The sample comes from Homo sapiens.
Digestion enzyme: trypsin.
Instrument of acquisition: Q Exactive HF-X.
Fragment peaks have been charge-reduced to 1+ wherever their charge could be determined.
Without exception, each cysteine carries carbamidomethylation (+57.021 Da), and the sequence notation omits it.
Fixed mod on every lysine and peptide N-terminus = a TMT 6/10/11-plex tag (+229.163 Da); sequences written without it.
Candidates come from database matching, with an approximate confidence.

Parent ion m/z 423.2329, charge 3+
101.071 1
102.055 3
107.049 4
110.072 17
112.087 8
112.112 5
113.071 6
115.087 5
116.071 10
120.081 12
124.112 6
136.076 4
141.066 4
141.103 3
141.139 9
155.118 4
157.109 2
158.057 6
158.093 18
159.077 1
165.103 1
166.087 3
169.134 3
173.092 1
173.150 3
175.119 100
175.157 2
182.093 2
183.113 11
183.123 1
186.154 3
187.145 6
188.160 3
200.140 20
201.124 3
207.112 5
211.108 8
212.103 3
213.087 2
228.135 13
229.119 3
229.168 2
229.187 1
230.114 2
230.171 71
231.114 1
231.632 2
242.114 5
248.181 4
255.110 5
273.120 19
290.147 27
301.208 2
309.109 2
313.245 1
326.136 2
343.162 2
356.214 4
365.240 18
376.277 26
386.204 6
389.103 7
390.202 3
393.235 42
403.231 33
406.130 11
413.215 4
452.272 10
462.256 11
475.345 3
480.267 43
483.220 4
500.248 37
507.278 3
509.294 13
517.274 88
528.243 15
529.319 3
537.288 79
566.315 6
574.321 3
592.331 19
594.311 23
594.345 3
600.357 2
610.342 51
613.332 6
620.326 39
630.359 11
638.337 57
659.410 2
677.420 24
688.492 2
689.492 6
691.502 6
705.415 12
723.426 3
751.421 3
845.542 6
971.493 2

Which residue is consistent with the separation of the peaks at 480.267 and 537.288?
The difference is 57.021, which corresponds to glycine (G), residue mass 57.021.

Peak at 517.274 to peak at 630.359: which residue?
The step is 113.085; leucine or isoleucine (L/I) has residue mass 113.084 and matches it.

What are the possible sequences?
1. YSGTLNLDR, probability 99%

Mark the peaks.
* 175.119 = y1
* 290.147 = y2
* 403.231 = y3
* 517.274 = y4
* 630.359 = y5
* 393.235 = b1
* 480.267 = b2
* 537.288 = b3
* 638.337 = b4
* 751.421 = b5
* 157.109 = y1-H2O
* 158.093 = y1-NH3
* 273.120 = y2-NH3
* 386.204 = y3-NH3
* 500.248 = y4-NH3
* 613.332 = y5-NH3
* 462.256 = b2-H2O
* 620.326 = b4-H2O
* 365.240 = a1
* 452.272 = a2
* 509.294 = a3
* 610.342 = a4
* 723.426 = a5
* 141.066 = internal GT-H2O
* 159.077 = internal GT
* 200.140 = internal LN-CO
* 201.124 = internal LD-CO
* 228.135 = internal LN
* 229.119 = internal LD
* 343.162 = internal NLD
* 112.087 = immonium R-NH3
* 136.076 = immonium Y
* 230.171 = cleaved tag

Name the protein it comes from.
Fatty acid synthase (FASN, P49327), residues 1996 to 2004.

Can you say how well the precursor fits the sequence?
Compared with the calculated m/z (423.2330), the error amounts to -0.2 ppm.